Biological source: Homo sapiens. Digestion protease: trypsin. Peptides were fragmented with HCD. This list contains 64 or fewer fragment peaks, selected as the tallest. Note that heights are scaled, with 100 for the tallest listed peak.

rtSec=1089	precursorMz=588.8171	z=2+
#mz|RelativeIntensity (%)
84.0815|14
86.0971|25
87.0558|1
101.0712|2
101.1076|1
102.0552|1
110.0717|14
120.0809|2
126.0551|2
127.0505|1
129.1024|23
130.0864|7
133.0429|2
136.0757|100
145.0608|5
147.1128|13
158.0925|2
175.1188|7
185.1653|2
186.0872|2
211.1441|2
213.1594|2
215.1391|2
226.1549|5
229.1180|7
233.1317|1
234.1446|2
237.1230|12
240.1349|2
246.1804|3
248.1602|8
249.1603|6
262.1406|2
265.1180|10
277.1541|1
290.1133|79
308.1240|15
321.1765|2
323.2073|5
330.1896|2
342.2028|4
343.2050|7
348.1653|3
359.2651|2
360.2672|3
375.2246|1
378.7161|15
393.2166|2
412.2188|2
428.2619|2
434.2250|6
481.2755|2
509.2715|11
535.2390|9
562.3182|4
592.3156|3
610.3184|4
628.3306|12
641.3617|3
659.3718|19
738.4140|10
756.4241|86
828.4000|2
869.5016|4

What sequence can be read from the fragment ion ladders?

Converting the precursor at m/z 588.8171 (2+) to neutral mass gives 1175.620 Da.

Take water plus a proton (19.018) as the start and read the y series from the C-terminus:
y1 147.1128: +128.0950 = K
y2 248.1602: +101.0474 = T
y ion 434.2250: +186.0648 = a gap that may be W, or A + D, or E + G (this step gives no order)
y ion 562.3182: +128.0932 = K
y ion 659.3718: +97.0536 = P
y ion 756.4241: +97.0523 = P
y ion 869.5016: +113.0775 = L/I
Spacing between the final y ion and MH+: 307.13 = a gap (residues unknown)

Here is the b series, read from the N-terminus and starting from a proton (1.007):
b ion 145.0608: +144.0535 = a gap that may be G + S (this step gives no order)
b ion 308.1240: +163.0632 = Y

Result: [144.0535]YLPPK[186.0648]TK, incomplete where a mass is shown. Any L could be I.

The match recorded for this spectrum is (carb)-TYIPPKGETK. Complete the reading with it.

144.0535 = (carb)-T (calculated 144.053)
186.0648 = GE (calculated 186.064)
Its calculated mass is 1175.619 Da, and the precursor gives 1175.620.

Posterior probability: 0.99
Annotation: imm(K-NH3) (84.0815) | imm(L/I) (86.0971) | imm(K) (101.1076) | imm(E) (102.0552) | y1-H2O+ (129.1024) | y1-NH3+ (130.0864) | imm(Y) (136.0757) | b1+ (145.0608) | y1+ (147.1128) | IP internal (211.1441) | PK internal (226.1549) | y2+ (248.1602) | YI-CO internal (249.1603) | YI internal (277.1541) | b2-H2O+ (290.1133) | b2+ (308.1240) | PPK internal (323.2073) | y6++ (330.1896) | y7++ (378.7161) | a3+ (393.2166) | PKGE internal (412.2188) | y4+ (434.2250) | PPKGE internal (509.2715) | y5+ (562.3182) | PPKGET internal (610.3184) | y6-H2O+ (641.3617) | y6+ (659.3718) | y7-H2O+ (738.4140) | y7+ (756.4241) | y8+ (869.5016)